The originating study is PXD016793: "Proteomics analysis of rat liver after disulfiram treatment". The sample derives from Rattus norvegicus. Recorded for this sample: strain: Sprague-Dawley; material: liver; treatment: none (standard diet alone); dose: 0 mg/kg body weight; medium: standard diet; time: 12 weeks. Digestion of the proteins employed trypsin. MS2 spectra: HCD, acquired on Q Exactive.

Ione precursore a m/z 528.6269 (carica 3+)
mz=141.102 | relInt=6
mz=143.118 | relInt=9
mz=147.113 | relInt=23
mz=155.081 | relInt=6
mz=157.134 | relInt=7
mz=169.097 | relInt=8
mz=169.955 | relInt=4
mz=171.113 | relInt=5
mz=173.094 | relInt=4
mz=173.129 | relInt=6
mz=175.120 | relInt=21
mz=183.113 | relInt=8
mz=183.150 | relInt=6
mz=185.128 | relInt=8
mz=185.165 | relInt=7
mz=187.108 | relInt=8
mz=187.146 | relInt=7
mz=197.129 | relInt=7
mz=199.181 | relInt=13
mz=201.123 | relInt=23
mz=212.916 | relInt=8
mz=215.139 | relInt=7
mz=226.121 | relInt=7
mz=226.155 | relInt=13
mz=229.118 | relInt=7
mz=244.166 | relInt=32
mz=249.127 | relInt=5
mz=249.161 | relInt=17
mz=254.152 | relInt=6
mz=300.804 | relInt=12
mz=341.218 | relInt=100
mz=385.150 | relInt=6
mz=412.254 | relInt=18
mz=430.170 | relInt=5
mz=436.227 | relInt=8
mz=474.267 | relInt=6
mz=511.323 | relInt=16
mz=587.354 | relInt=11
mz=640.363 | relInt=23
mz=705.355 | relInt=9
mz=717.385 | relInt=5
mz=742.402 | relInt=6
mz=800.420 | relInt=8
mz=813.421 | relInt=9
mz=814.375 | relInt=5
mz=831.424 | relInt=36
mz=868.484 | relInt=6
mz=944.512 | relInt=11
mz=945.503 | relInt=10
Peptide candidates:
* KPFTIEDIEVAPPK, probability 99%
Modifications: none; Calculated monoisotopic mass: 1582.8607 Da; Matched intensity: 63%; Backbone bonds with an ion: 11 of 13; Specificity: one end was not made by the enzyme; Stretches of unproven order: K1-P2, F3-T4
Annotated peaks:
147.113,y1 +K
244.166,y2 +P
341.218,y3 +P
171.113,y3++
412.254,y4 +A
511.323,y5 +V
640.363,y6 +E
868.484,y8 +DI
226.155,b2 +KP
474.267,b4 +FT
587.354,b5 +I
831.424,b7 +ED
944.512,b8 +I
813.421,b7-H2O
141.102,internal-AP-CO
169.097,internal-AP
187.146,internal-TI-CO
197.129,internal-TI-H2O
201.123,internal-DI-CO
215.139,internal-TI
229.118,internal-DI